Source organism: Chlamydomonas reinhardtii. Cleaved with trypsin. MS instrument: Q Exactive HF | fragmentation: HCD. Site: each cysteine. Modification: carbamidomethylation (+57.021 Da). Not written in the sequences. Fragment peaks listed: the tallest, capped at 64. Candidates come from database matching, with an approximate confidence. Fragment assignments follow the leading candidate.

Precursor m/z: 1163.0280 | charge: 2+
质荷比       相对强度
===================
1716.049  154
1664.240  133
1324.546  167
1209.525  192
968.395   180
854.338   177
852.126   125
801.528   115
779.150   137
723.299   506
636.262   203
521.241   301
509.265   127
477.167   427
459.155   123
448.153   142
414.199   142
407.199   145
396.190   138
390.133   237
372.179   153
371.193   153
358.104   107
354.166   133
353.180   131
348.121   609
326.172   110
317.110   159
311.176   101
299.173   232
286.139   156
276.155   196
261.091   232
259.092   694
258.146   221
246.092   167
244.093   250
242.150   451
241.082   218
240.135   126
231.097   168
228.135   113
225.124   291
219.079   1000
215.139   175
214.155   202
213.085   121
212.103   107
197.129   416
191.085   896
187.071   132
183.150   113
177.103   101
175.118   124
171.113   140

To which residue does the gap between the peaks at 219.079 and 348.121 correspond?
Measured gap 129.042 versus residue mass 129.043: a match to glutamate (E).

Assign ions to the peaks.
276.155 → y2 +EK
407.199 → y3 +M
521.241 → y4 +N
636.262 → y5 +D
723.299 → y6 +S
854.338 → y7 +M
968.395 → y8 +N
1209.525 → y11 +GAL
1324.546 → y12 +D
219.079 → b2 +SM
348.121 → b3 +E
477.167 → b4 +E
258.146 → y2-H2O
459.155 → b4-H2O
191.085 → a2
171.113 → int(LG)
214.155 → int(LQ-CO)
228.135 → int(LN)
231.097 → int(EE-CO)
241.082 → int(EE-H2O)
242.150 → int(LQ)
244.093 → int(DGA)
246.092 → int(NM)
259.092 → int(EE)
261.091 → int(ME)
286.139 → int(GLD)
299.173 → int(QLG)
317.110 → int(SDN)
353.180 → int(ELQ-H2O)
354.166 → int(EEL-H2O)
371.193 → int(ELQ)
372.179 → int(EEL)
390.133 → int(MEE)
448.153 → int(NMSD)

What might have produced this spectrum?
SMEELQLGLDGALNMSDNMEK (very high, 99%)

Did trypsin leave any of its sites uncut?
Count: 0.

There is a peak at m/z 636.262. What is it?
The peak at m/z 636.262 belongs to y5, i.e. the last 5 residues (DNMEK), charge 1+.